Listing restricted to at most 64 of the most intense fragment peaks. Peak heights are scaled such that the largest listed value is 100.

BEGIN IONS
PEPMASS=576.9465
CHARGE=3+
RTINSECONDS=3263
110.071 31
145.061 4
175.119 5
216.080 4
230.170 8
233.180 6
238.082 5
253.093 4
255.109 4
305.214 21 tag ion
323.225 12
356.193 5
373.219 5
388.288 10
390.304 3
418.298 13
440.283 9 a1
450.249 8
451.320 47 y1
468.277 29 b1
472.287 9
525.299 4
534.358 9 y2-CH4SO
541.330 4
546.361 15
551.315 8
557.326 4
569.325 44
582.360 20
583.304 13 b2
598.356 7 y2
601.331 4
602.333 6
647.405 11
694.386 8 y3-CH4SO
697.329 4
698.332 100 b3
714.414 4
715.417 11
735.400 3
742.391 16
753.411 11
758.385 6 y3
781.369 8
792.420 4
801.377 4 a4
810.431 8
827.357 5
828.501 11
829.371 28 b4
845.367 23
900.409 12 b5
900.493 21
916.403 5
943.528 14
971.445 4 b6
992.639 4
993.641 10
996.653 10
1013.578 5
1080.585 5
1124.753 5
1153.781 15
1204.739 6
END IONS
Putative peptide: [TMTpro]-YDDMAAC[Carbamidomethyl]M[Oxidation]K[TMTpro] 60%; or [TMTpro]-YDDM[Oxidation]AAC[Carbamidomethyl]MK[TMTpro] 35%
The peaks do not settle the modification site.
Protein's organism: Rattus norvegicus; Precursor neutral mass: 1727.818 Da
Apparently also in the isolation window: [TMTpro]-LQTHDIIEVPTR, charge 3, m/z 576.00; its peaks: 175.119 (y1), 373.219 (y3), 472.287 (y4), 601.331 (y5), 647.405 (b3), 714.414 (y6)

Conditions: Derived from Rattus norvegicus. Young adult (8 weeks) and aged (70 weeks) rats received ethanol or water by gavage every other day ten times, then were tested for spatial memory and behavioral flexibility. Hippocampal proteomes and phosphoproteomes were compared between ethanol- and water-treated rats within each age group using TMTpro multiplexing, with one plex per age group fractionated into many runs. Digestion protease: trypsin. Spectra from Q Exactive HF.